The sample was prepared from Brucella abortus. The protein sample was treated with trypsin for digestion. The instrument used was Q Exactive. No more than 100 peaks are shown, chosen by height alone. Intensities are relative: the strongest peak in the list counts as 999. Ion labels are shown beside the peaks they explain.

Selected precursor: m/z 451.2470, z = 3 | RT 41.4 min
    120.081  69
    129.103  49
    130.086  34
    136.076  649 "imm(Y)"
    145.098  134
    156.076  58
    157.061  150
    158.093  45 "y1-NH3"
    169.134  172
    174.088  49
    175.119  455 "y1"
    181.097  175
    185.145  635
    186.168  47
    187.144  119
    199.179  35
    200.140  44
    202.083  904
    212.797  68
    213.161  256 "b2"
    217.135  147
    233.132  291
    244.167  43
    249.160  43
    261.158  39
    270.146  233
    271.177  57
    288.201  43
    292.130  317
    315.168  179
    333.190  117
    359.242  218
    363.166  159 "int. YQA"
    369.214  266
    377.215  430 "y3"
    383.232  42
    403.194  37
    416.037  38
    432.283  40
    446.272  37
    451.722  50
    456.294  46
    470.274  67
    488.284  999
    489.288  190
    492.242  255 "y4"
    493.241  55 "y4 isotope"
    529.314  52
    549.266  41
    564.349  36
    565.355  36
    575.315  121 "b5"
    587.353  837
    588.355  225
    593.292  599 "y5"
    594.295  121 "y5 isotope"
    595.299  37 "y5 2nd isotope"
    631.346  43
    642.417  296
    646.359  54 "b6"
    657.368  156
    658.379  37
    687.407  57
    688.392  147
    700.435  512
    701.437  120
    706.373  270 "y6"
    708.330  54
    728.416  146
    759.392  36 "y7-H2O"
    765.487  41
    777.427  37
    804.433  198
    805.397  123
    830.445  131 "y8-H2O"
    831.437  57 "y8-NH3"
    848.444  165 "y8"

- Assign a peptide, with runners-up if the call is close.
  {"VIYQAALTDTTR": 0.99}

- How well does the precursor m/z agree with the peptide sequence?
  With a calculated m/z of 451.2454, the error comes to +3.6 ppm.